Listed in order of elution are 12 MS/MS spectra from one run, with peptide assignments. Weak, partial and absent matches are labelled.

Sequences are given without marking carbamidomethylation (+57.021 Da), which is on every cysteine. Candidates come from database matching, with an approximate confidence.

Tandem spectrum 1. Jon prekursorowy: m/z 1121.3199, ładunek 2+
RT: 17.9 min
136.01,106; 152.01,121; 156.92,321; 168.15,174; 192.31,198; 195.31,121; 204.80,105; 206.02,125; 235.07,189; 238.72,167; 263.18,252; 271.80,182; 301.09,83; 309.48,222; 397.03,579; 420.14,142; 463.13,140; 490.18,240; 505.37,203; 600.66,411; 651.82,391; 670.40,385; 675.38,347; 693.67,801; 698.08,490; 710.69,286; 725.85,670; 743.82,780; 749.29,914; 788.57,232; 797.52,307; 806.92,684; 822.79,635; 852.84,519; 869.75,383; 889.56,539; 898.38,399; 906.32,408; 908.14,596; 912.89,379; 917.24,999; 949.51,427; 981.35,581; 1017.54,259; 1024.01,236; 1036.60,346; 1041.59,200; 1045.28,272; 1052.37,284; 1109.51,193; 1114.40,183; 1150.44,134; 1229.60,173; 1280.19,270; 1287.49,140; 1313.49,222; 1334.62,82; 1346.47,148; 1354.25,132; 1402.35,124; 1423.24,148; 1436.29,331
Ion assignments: none made
Best hit: no peptide assigned
Observed mass: 2240.625 Da

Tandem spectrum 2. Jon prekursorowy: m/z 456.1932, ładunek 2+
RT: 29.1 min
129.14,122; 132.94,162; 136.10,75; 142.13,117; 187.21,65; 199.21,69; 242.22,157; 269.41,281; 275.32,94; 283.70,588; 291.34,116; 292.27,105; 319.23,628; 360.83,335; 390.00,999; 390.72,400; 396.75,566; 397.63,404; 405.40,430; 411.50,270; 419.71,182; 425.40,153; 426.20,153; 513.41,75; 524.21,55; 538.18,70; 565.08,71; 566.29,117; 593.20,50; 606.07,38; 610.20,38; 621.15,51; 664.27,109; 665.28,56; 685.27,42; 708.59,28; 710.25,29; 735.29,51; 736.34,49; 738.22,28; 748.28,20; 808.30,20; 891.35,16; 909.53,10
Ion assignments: none made
Best hit: no confident match
Observed mass: 910.372 Da

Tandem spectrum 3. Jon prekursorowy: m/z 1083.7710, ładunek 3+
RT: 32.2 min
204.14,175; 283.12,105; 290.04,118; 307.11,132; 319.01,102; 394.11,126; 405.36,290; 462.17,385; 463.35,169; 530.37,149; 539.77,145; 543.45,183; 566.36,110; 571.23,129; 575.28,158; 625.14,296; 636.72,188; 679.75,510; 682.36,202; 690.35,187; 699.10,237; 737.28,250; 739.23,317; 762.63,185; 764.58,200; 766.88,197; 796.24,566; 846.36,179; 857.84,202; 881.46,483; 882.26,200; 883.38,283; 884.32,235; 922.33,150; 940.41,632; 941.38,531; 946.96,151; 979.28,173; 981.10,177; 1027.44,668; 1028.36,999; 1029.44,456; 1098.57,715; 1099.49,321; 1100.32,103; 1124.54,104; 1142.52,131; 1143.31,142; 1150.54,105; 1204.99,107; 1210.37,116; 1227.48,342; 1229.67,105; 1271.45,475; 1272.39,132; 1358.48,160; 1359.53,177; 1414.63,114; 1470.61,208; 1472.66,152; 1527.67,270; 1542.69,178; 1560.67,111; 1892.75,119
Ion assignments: none made
Best hit: unassigned
Observed mass: 3248.291 Da

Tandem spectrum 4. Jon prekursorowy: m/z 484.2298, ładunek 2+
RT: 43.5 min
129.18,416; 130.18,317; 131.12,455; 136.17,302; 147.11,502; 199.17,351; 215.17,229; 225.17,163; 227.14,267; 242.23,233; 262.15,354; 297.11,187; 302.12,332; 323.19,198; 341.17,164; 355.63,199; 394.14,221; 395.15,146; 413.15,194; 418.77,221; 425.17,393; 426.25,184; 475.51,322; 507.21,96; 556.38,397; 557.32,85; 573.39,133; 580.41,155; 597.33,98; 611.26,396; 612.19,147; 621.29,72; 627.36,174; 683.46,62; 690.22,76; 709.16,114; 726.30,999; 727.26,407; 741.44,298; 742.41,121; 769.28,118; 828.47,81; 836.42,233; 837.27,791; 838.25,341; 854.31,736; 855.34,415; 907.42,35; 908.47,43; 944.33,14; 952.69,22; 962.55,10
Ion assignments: y(1) +K at 147.11 | y(2) +D at 262.15 | y(3) +Y at 425.17 | y(4) +W at 611.26 | y(5) +D at 726.30 | y(6) +Q at 854.31 | b(2) +IQ at 242.23 | y(1)-18 at 129.18 | y(4)-18^2 at 297.11 | y(6)-18 at 836.42 | y(6)-18^2 at 418.77 | b(2)-17 at 225.17 | precursor-18^2 at 475.51 | imm(Y) at 136.17 | y(4) M+1 at 612.19 | y(5) M+1 at 727.26 | y(6) M+1 at 855.34
Best hit: IQDWYDK, 98%
Chemical formula: C45H62N10O14
Monoisotopic mass: 966.4447 Da
Precursor error: +0.4 ppm
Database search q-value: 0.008
Species: Homo sapiens
Observed mass: 966.445 Da

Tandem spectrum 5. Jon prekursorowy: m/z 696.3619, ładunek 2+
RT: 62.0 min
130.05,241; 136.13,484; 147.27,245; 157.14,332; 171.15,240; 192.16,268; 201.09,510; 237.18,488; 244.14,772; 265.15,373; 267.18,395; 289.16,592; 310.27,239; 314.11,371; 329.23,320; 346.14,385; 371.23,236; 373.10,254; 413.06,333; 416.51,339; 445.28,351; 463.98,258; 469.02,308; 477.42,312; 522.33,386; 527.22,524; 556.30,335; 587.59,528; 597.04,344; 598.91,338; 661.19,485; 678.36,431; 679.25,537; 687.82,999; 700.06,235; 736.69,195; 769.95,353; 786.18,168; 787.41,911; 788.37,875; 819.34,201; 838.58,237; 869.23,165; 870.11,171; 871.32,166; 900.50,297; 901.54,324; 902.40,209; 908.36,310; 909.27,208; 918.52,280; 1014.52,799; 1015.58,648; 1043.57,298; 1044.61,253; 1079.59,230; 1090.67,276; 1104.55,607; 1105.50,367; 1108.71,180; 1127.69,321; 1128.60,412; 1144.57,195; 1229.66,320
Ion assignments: y(1) +K at 147.27 | y(2) +P at 244.14 | y(3) +E at 373.10 | y(8) at 787.41 | y(9) +I at 900.50 | y(10) +N at 1014.52 | y(11) +I at 1127.69 | b(2) +YT at 265.15 | y(1)-17 at 130.05 | a(2) at 237.18 | y(10) M+1 at 1015.58
Best hit: YTINISNGVGEPK, 95%
Chemical formula: C61H98N16O21
Monoisotopic mass: 1390.7092 Da
Precursor error: +0.0 ppm
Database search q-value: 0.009
Species: Danio rerio
Observed mass: 1390.709 Da

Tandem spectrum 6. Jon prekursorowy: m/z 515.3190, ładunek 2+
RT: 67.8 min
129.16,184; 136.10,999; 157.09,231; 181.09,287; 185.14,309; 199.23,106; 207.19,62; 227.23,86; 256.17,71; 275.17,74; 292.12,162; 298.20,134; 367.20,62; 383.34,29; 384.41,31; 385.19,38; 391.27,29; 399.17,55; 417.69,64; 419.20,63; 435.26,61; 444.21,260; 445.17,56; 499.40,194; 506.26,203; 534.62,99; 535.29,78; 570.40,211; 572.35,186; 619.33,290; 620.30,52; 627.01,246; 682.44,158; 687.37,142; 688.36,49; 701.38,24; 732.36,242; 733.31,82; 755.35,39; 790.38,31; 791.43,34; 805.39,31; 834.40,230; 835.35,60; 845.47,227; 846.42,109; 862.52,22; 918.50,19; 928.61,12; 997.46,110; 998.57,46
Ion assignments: y(4) at 419.20 | y(6) +LS at 619.33 | y(7) +L at 732.36 | y(8) +I at 845.47 | b(2) +AI at 185.14 | b(3) +I at 298.20 | y(1)-18 at 129.16 | a(2) at 157.09 | a(4) at 383.34 | y(6) M+1 at 620.30 | y(7) M+1 at 733.31 | y(8) M+1 at 846.42
Best hit: AIILLSGNTK, 90%
Chemical formula: C46H84N12O14
Monoisotopic mass: 1028.6230 Da
Precursor error: +0.4 ppm
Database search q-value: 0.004
Species: Danio rerio
Observed mass: 1028.623 Da

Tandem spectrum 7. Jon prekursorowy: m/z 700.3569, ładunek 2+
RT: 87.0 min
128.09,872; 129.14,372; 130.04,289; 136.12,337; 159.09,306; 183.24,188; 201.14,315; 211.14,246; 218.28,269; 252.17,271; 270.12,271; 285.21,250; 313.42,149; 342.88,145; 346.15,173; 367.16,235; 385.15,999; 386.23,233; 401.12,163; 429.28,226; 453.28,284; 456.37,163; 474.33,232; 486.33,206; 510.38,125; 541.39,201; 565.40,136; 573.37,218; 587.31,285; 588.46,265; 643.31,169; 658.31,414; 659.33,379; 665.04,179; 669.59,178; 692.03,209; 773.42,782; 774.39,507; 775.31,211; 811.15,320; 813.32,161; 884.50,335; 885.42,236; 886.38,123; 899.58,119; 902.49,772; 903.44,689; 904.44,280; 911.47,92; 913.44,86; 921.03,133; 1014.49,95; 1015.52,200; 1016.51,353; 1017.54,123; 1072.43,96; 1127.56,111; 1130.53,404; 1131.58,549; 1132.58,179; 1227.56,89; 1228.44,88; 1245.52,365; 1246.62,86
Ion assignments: none made
Best hit: no peptide assigned
Observed mass: 1398.699 Da

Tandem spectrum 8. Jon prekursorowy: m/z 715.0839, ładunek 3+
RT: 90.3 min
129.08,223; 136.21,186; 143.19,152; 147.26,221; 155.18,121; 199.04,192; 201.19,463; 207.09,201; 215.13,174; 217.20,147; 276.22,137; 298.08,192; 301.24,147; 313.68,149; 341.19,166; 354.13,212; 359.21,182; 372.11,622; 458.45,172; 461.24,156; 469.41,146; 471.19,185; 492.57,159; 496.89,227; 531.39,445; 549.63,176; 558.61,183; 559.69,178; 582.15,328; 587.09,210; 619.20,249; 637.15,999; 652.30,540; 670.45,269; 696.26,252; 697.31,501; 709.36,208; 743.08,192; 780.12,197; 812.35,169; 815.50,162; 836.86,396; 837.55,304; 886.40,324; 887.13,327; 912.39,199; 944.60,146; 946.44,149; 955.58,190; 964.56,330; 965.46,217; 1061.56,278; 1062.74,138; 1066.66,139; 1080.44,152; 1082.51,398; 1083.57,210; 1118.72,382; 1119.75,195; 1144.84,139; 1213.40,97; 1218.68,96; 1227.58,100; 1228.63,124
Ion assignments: y(6) at 652.30 | y(9) +PSK at 964.56 | y(10) +P at 1061.56 | y(10)^2 at 531.39 | y(11) +G at 1118.72 | y(16)^2 at 836.86 | y(16)^3 at 558.61 | y(17)^2 +V at 886.40 | y(18)^3 +H at 637.15 | b(3) +SFH at 372.11 | b(4) +V at 471.19 | b(8) at 912.39 | b(10) +LG at 1082.51 | b(3)-18 at 354.13 | a(2) at 207.09 | precursor-18^3 at 709.36 | y(9) M+1 at 965.46 | y(10) M+1 at 1062.74 | b(10) M+1 at 1083.57 | y(11) M+1 at 1119.75
Best hit: SFHVQVITLGPPSKPIGPIR, 90%
Chemical formula: C100H163N27O25
Monoisotopic mass: 2142.2313 Da
Precursor error: -0.7 ppm
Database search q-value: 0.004
Species: Danio rerio
Observed mass: 2142.230 Da

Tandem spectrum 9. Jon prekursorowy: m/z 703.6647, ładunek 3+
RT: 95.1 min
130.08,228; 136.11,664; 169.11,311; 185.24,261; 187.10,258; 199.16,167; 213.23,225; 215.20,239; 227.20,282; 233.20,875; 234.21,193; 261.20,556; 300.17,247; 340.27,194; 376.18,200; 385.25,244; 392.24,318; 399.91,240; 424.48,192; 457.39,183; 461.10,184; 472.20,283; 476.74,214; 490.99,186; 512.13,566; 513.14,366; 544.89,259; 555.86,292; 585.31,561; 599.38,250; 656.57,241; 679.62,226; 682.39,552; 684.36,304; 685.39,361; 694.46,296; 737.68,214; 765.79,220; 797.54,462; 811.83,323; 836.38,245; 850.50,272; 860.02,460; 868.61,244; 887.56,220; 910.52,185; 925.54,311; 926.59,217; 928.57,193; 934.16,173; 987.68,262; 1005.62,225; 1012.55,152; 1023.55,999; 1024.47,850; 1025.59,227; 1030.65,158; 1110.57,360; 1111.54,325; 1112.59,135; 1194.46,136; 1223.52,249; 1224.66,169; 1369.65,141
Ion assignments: y(3) +HCR at 472.20 | y(4) +L at 585.31 | y(5) +V at 684.36 | y(6) +I at 797.54 | y(8) +PE at 1023.55 | y(8)^2 at 512.13 | y(9) +S at 1110.57 | y(9)^2 at 555.86 | y(12)^2 +YSL at 737.68 | b(2) +M(+15.99)L at 261.20 | b(3) +M at 392.24 | y(14)-18^2 at 850.50 | a(2) at 233.20 | imm(Y) at 136.11
Best hit: M(+15.99)LMEDYSLSPEIVLHCR, 95%; or MLM(+15.99)EDYSLSPEIVLHCR, 5%
Chemical formula: C90H145N23O29S3
Monoisotopic mass: 2107.9741 Da
Precursor error: -0.9 ppm
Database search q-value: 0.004
Species: Danio rerio
Observed mass: 2107.972 Da

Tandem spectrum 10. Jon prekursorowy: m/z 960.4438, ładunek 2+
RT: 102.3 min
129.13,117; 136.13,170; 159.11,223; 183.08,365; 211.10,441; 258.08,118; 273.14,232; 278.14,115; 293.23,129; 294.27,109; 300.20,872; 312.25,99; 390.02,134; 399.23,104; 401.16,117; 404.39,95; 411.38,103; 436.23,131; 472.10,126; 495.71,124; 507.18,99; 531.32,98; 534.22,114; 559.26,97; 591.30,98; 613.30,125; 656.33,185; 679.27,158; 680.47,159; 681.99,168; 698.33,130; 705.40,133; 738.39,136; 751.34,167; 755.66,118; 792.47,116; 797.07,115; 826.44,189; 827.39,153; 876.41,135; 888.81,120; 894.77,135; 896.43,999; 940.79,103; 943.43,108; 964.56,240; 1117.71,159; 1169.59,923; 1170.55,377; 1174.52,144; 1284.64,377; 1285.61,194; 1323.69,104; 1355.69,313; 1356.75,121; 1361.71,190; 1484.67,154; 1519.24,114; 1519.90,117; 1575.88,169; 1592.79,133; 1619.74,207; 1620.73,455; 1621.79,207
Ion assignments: y(5) at 698.33 | y(6) +Q at 826.44 | y(9) +PFV at 1169.59 | y(10) +D at 1284.64 | y(11) +A at 1355.69 | y(12) +E at 1484.67 | b(2) +SA at 159.11 | b(3) +N at 273.14 | b(4) +Y at 436.23 | b(7) +EAD at 751.34 | y(1)-18 at 129.13 | imm(Y) at 136.13 | y(9) M+1 at 1170.55 | y(10) M+1 at 1285.61 | y(11) M+1 at 1356.75
Best hit: SANYEADPFVQEFQFK, 99%
Chemical formula: C89H122N20O28
Monoisotopic mass: 1918.8737 Da
Precursor error: -0.4 ppm
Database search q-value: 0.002
Species: Danio rerio
Observed mass: 1918.873 Da

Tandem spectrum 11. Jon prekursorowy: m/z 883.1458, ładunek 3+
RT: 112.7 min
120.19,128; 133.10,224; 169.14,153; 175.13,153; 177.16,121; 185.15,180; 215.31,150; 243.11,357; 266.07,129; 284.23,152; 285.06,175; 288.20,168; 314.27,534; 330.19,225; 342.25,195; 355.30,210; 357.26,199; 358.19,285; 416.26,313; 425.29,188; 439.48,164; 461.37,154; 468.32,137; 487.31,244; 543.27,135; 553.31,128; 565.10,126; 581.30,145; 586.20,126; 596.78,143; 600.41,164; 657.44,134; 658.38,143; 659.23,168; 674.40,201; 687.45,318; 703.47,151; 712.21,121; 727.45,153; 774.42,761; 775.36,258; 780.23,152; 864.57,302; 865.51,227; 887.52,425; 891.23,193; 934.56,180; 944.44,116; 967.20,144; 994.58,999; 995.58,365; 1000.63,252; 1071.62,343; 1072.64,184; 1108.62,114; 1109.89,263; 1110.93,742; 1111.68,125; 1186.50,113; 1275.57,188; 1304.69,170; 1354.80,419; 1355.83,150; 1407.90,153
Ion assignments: y(1) +R at 175.13 | y(2) +L at 288.20 | y(4) +GA at 416.26 | y(5) +A at 487.31 | y(6) +L at 600.41 | y(7) +S at 687.45 | y(8) +S at 774.42 | y(9) +I at 887.52 | y(10) +L at 1000.63 | y(11) +A at 1071.62 | y(12)^2 +V at 586.20 | y(14) +PS at 1354.80 | b(6) at 674.40 | b(8) +LF at 934.56 | y(3)-17 at 342.25 | b(3)-18 at 284.23 | b(11)-18 at 1275.57 | imm(F) at 120.19 | y(8) M+1 at 775.36 | y(11) M+1 at 1072.64 | y(14) M+1 at 1355.83
Best hit: MVACIVLFETEPSVALISSLAGALR, 99%
Chemical formula: C118H199N29O35S2
Monoisotopic mass: 2646.4125 Da
Precursor error: +1.2 ppm
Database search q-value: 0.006
Species: Danio rerio
Observed mass: 2646.416 Da

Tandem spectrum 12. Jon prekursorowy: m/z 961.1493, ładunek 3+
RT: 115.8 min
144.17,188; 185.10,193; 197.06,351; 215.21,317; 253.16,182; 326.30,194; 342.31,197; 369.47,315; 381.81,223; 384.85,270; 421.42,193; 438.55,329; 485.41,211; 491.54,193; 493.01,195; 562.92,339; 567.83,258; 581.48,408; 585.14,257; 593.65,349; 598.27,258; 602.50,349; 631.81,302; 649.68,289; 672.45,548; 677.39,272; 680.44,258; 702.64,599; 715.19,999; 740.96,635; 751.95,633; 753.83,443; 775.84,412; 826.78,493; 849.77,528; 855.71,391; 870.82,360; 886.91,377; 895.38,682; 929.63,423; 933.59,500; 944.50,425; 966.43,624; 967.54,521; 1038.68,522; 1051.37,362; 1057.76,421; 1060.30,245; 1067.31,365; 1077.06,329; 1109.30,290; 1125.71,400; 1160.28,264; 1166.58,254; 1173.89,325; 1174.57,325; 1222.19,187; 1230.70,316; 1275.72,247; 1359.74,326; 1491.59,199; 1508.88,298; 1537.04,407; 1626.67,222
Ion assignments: none made
Best hit: none found
Observed mass: 2880.426 Da

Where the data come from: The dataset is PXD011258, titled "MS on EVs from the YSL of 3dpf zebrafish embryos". The sample analysed here came from Danio rerio. Sample details: material: extracellular vesicles. For digestion, trypsin was used. The instrument was LTQ Orbitrap, and the fragmentation method was HCD. Fragment masses are of low resolution, good to about 0.5 m/z.